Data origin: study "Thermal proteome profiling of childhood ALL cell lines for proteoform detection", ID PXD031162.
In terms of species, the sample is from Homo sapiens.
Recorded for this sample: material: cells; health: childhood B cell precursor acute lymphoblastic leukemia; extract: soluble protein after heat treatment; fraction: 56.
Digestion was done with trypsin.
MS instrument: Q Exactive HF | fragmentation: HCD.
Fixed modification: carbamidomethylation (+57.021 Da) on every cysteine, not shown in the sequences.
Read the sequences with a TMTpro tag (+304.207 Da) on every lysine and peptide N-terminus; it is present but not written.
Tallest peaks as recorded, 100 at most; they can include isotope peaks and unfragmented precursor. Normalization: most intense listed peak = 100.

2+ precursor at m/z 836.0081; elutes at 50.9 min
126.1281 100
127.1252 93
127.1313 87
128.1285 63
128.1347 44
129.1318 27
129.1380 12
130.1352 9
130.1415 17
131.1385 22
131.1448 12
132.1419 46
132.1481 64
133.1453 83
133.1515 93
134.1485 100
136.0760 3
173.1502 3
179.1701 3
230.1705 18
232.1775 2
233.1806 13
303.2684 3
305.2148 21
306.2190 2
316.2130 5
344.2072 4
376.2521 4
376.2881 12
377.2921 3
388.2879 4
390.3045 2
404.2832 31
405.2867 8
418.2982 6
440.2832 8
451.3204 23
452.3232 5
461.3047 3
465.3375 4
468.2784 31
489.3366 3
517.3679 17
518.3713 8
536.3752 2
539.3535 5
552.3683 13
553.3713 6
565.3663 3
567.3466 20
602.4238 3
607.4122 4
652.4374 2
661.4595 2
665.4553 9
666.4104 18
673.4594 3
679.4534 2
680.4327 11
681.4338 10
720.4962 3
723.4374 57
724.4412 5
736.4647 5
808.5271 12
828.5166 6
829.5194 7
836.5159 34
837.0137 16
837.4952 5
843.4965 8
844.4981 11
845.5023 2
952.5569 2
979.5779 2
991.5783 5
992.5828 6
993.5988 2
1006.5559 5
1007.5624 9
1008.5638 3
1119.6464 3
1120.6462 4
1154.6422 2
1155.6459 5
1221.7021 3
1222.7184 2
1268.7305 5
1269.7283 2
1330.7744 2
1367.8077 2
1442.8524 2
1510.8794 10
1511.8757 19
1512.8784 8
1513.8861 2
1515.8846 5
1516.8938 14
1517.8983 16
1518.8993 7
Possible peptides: {"VLYYYLTK": "confident, 99%"}
Mods: only the fixed ones
Precursor mass error: +4.6 ppm
Backbone bonds with an ion: 7 of 7
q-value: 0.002
Measured neutral mass: 1670.002 Da
Order taken from the database: none
Labelled peaks: 451.3204 (y1 +K) | 552.3683 (y2 +T) | 665.4553 (y3 +L) | 828.5166 (y4 +Y) | 991.5783 (y5 +Y) | 1154.6422 (y6 +Y) | 404.2832 (b1 +V) | 517.3679 (b2 +L) | 680.4327 (b3 +Y) | 843.4965 (b4 +Y) | 1006.5559 (b5 +Y) | 1119.6464 (b6 +L) | 376.2881 (a1) | 652.4374 (a3) | 136.0760 (immonium Y) | 305.2148 (whole tag) | 126.1281 (reporter) | 127.1252 (reporter) | 127.1313 (reporter) | 128.1285 (reporter) | 128.1347 (reporter) | 129.1318 (reporter) | 129.1380 (reporter) | 130.1352 (reporter) | 130.1415 (reporter) | 131.1385 (reporter) | 131.1448 (reporter) | 132.1419 (reporter) | 132.1481 (reporter) | 133.1453 (reporter) | 133.1515 (reporter) | 134.1485 (reporter) | 306.2190 (whole tag M+1) | 377.2921 (a1 M+1) | 405.2867 (b1 M+1) | 452.3232 (y1 M+1) | 518.3713 (b2 M+1) | 553.3713 (y2 M+1) | 681.4338 (b3 M+1) | 829.5194 (y4 M+1)